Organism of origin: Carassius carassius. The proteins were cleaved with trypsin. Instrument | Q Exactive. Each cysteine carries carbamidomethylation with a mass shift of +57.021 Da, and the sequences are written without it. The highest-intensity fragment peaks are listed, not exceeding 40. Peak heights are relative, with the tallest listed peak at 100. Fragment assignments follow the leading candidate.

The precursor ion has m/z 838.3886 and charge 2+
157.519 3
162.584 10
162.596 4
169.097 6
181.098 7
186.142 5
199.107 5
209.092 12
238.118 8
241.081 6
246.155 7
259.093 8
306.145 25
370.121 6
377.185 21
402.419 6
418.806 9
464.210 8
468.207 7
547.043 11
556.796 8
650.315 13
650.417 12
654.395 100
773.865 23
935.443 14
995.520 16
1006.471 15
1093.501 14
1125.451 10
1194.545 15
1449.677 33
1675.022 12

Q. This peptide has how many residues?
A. 17 residues long.

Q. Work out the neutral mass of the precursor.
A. Subtract 1.00728 from the m/z and multiply the result by 2: 1674.763 Da.

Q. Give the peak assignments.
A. internal-PA = 169.097, a(2) = 199.107, b(2)-H2O = 209.092, y(2) = 246.155, b(3)-H2O = 306.145, b(4)-H2O = 377.185, b(5)-H2O = 464.210, y(6) = 654.395, y(16)++ = 773.865, y(9) = 935.443, y(11)-H3PO4 = 995.520, y(10) = 1006.471, y(11) = 1093.501, y(12) = 1194.545, y(15) = 1449.677

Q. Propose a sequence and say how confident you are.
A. EPPASTSAGGS[Phospho]PPTLAR, probability 99%

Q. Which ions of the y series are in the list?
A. y2, y6, y9, y10, y11, y12, y15 and y16.

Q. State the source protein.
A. BAI1-associated protein 3 (baiap3, A0A6P6KAD0, Carassius auratus), residues 28 to 44 (other genes whose proteins hold it: 1).